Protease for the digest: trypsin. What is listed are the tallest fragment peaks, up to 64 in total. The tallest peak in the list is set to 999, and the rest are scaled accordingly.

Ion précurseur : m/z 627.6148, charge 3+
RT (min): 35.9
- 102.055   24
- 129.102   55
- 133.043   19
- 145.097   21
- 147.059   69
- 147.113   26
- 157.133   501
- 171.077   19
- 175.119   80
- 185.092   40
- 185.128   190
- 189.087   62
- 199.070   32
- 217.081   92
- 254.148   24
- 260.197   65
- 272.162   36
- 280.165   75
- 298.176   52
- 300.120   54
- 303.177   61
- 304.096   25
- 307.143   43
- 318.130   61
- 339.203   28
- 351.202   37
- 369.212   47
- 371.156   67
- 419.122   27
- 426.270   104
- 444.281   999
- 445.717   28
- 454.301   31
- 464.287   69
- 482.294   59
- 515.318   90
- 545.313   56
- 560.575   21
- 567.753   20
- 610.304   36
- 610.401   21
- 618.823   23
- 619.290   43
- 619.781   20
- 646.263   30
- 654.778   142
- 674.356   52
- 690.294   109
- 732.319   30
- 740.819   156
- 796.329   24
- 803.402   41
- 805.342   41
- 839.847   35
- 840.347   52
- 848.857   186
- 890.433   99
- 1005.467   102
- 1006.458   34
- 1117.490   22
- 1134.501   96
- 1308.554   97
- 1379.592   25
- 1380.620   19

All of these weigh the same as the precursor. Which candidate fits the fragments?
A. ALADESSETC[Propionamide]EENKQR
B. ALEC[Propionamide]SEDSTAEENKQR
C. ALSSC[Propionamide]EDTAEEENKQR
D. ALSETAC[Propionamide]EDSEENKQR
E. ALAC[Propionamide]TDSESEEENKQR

D. Matched b and y ions per candidate: 7 for A, 7 for B, 9 for C, 19 for D and 7 for E.

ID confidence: good
Interpreted peaks: y1 175.119 | y2 303.177 | y4 545.313 | y5 674.356 | y6 803.402 | y7 890.433 | y7²⁺ 445.717 | y8 1005.467 | y9 1134.501 | y9²⁺ 567.753 | y10 1308.554 | y10²⁺ 654.778 | y11 1379.592 | y11²⁺ 690.294 | y12²⁺ 740.819 | y13²⁺ 805.342 | y14²⁺ 848.857 | b2 185.128 | b3 272.162 | y9-NH3 1117.490 | y10-NH3²⁺ 646.263 | y13-H2O²⁺ 796.329 | y14-H2O²⁺ 839.847 | y14-NH3²⁺ 840.347 | b3-H2O 254.148 | a2 157.133 | internal SE-CO 189.087 | internal SE-H2O 199.070 | internal SE 217.081 | internal SET-H2O 300.120 | internal C[Propionamide]E 304.096 | internal SET 318.130 | internal C[Propionamide]ED 419.122 | imm. E 102.055